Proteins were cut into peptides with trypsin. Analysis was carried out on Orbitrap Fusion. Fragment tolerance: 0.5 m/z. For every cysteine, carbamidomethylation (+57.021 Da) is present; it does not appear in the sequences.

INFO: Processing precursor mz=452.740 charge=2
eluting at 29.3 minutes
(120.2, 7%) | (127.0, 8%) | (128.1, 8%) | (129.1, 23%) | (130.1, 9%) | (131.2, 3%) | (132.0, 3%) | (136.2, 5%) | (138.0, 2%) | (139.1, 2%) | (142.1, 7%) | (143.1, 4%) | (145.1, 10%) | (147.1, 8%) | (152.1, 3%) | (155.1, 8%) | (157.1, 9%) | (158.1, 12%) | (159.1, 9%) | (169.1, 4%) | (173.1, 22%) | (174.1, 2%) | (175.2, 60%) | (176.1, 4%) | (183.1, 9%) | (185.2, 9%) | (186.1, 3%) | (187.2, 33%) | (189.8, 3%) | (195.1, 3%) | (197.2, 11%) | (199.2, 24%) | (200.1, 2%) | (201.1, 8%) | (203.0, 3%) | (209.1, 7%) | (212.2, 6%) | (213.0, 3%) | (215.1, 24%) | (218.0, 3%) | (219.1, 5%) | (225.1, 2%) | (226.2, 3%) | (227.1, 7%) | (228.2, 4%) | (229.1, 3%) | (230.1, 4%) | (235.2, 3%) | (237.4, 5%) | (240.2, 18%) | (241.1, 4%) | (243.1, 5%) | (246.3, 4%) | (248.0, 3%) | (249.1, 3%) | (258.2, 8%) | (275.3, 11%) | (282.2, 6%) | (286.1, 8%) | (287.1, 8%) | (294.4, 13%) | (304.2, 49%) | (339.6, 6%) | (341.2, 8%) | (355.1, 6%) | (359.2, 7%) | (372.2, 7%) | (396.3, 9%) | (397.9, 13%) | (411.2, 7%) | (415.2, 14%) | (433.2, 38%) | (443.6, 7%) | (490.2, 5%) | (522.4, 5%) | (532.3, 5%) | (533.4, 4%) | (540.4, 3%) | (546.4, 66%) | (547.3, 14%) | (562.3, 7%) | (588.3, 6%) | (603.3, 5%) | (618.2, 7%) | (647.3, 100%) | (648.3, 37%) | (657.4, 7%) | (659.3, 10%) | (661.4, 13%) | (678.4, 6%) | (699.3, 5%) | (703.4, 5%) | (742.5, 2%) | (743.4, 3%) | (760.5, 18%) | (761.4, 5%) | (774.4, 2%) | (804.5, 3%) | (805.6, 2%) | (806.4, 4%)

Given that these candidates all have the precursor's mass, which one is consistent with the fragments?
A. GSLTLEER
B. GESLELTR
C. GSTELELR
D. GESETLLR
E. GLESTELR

Candidate A.

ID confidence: confident, 99%
Assignments:
b2-H2O: 127.0
b2: 145.1
y1-H2O: 157.1
y1-NH3: 158.1
y1: 175.2
a3: 230.1
b3-H2O: 240.2
b3: 258.2
y2-H2O: 286.1
y2-NH3: 287.1
y2: 304.2
b4-H2O: 341.2
b4: 359.2
y3-H2O or y7-H2O^2+: 415.2
y3: 433.2
y4: 546.4
y4 isotope: 547.3
y5: 647.3
y5 isotope: 648.3
y6-H2O: 742.5
y6-NH3: 743.4
y6: 760.5
y6 isotope: 761.4